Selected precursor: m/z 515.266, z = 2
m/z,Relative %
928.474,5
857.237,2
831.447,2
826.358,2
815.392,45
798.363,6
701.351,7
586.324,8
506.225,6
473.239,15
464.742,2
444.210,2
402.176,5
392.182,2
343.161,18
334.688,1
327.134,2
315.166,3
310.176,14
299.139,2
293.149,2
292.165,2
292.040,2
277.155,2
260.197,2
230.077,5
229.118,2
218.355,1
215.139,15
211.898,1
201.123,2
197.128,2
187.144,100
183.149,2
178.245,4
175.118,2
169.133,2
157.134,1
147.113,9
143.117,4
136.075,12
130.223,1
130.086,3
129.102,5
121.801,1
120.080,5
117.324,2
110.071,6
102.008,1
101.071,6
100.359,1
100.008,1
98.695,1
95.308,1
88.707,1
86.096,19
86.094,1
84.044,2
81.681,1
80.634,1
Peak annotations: 147.113 y1 | 310.176 y2 | 473.239 y3 | 586.324 y4 | 701.351 y5 | 815.392 y6 | 928.474 y7 | 464.742 y7^2+ | 215.139 b2 | 444.210 b4 | 129.102 y1-18 | 130.086 y1-17 | 292.165 y2-18 | 293.149 y2-17 | 798.363 y6-17 | 197.128 b2-18 | 187.144 a2 | 201.123 int DI-28 | 229.118 int DI | 230.077 int ND | 277.155 int IY | 299.139 int YY-28 | 327.134 int YY | 343.161 int LND | 392.182 int DIY | 506.225 int NDIY | 86.096 immonium L/I | 136.075 immonium Y
Match: TLNDIYYK - confident
Formula: C48H72N10O15
Calculated mass: 1028.5179 Da
Bonds covered: 7 of 7
Neutral mass: 1028.517 Da
Residues the ladder does not order: none

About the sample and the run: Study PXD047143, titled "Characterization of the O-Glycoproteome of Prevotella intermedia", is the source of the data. organism=Prevotella intermedia ATCC 25611 = DSM 20706. Peptides were generated by digestion with trypsin. Data were collected on Orbitrap Fusion Lumos.